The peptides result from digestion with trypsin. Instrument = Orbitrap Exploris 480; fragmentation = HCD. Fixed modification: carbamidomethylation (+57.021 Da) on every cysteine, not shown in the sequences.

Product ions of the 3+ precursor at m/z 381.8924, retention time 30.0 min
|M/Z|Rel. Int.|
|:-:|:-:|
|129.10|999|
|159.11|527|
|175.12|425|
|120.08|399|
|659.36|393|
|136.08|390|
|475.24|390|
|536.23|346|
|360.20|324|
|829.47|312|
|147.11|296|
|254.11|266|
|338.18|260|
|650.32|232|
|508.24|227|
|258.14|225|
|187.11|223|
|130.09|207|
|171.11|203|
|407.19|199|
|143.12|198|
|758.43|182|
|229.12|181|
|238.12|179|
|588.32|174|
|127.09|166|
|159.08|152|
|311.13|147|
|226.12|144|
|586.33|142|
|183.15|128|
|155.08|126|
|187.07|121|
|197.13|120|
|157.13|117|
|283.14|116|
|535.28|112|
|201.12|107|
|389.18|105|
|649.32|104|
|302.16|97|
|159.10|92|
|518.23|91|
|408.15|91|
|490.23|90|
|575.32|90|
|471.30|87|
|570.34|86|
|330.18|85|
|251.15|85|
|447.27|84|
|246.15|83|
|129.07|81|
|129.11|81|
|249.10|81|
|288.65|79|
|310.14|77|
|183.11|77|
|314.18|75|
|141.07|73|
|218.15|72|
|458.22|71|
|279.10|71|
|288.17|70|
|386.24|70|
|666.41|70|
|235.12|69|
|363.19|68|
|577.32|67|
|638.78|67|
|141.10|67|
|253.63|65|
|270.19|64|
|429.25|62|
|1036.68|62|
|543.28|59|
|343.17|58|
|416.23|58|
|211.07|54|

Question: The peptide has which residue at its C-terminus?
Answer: That is arginine (R).

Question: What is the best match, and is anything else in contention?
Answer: {"KSVAVAIHYR": 0.99}

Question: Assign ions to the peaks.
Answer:
175.12: y1
338.18: y2
475.24: y3
238.12: y3(2+)
588.32: y4
659.36: y5
330.18: y5(2+)
758.43: y6
829.47: y7
386.24: b4
258.14: int(SVA)
129.11: Imm-R
136.08: Imm-Y

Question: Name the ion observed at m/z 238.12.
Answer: At m/z 238.12 the ion is y3(2+), which denotes the last 3 residues (HYR), charge 2+.

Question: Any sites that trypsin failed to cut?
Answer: Cleavage did not occur after K1; the total is 1.

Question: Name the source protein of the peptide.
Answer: Trehalose 6-phosphate phosphatase (otsB, Q1LRI5), residues 125 to 134.

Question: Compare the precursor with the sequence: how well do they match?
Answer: The calculated value is m/z 381.8926, and the resulting error is -0.6 ppm.